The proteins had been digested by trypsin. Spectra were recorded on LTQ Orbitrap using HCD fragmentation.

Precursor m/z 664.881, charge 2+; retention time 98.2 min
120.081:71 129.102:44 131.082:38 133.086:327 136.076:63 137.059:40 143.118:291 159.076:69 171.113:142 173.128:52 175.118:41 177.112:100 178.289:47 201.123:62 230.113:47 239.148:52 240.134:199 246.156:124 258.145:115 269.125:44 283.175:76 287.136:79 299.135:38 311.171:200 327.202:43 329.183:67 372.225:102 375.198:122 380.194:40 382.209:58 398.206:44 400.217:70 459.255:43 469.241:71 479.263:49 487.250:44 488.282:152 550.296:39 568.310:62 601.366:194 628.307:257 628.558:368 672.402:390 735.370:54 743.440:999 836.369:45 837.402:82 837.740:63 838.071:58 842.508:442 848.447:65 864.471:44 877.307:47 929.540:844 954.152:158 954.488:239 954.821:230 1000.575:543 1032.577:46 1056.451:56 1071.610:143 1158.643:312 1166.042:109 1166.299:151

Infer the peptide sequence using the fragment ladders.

Precursor m/z 664.881, charge 2+, neutral mass 1327.747 Da.

y series read C-terminus first; origin at water plus a proton (19.018):
y1 175.118: +156.100 = R
y2 246.156: +71.038 = A
y3 375.198: +129.042 = E
y4 488.282: +113.084 = L/I
y5 601.366: +113.084 = L/I
y6 672.402: +71.036 = A
y7 743.440: +71.038 = A
y8 842.508: +99.068 = V
y9 929.540: +87.032 = S
y10 1000.575: +71.035 = A
y11 1071.610: +71.035 = A
y12 1158.643: +87.033 = S
Step from the last y ion to MH+: 170.11 = a gap, perhaps A + V, or G + L/I

b ions, from the N-terminus, starting at a proton (1.007):
b2 171.113: +170.106 = a gap, perhaps A + V, or G + L/I
b3 258.145: +87.032 = S
b4 329.183: +71.038 = A
b5 400.217: +71.034 = A
b6 487.250: +87.033 = S

These singly charged ions give only part of the sequence: {170.106}SAASVAALLEAR. Read L as L or I.

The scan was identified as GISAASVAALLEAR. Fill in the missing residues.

GI accounts for the 170.106 gap (calc. 170.106).
The whole peptide comes to 1327.746 Da, against 1327.747 measured.

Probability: 99%
Matched peaks: 131.082 -> internal SA-CO; 143.118 -> a_2; 159.076 -> internal SA; 171.113 -> b_2; 173.128 -> internal IS-CO; 175.118 -> y_1; 201.123 -> internal IS; 230.113 -> internal SAA; 240.134 -> b_3-H2O; 246.156 -> y_2; 258.145 -> b_3; 311.171 -> b_4-H2O; 329.183 -> b_4; 372.225 -> y_7++; 375.198 -> y_3; 382.209 -> b_5-H2O; 400.217 -> b_5; 459.255 -> a_6; 469.241 -> b_6-H2O; 487.250 -> b_6; 488.282 -> y_4; 568.310 -> b_7-H2O; 601.366 -> y_5; 672.402 -> y_6; 743.440 -> y_7; 842.508 -> y_8; 929.540 -> y_9; 1000.575 -> y_10; 1071.610 -> y_11; 1158.643 -> y_12